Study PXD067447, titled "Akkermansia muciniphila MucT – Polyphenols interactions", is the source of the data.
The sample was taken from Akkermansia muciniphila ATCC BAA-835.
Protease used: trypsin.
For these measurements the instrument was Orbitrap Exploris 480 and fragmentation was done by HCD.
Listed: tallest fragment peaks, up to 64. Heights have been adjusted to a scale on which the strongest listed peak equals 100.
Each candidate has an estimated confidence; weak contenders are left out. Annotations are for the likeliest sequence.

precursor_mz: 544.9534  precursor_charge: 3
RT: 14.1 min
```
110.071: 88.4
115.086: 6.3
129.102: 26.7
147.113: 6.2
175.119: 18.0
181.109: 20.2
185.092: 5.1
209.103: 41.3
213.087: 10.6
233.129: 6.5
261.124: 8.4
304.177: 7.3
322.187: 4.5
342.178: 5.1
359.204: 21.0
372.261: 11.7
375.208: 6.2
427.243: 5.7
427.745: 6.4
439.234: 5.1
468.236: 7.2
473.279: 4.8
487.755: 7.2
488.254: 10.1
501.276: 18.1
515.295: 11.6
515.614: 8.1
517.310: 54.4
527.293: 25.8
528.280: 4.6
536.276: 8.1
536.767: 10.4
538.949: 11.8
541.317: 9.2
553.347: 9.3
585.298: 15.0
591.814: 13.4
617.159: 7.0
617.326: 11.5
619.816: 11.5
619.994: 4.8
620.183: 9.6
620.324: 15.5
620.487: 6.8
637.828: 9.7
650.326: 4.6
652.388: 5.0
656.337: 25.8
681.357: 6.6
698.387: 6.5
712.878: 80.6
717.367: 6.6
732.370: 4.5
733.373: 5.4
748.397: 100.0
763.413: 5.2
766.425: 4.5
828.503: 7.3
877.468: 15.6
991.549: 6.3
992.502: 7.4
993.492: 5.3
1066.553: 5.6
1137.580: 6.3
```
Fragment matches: y1 175.119 | y3 359.204 | y5 585.298 | y6 698.387 | y7^2 427.745 | y10^2 591.814 | y11^2 656.337 | y12^2 712.878 | y13^2 748.397 | b2 209.103 | b3 322.187 | b6 650.326 | b8^2 468.236 | b11^2 637.828 | y3-NH3 342.178 | y6-NH3 681.357 | b3-H2O 304.177 | a2 181.109 | p-H2O^3 538.949 | internal-PS 185.092 | immonium H 110.071
Possible identities:
* HALEQAERLPEPSR [0.99]
Mods: none; Chemical formula: C69H113N23O23; Share of listed intensity explained: 54%; Cleavages seen: 10 of 13; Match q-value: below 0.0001; From protein: SufBD protein (Amuc_0489, B2UNV7); Order taken from the database: Q5-A6, P10-E11, P12-S13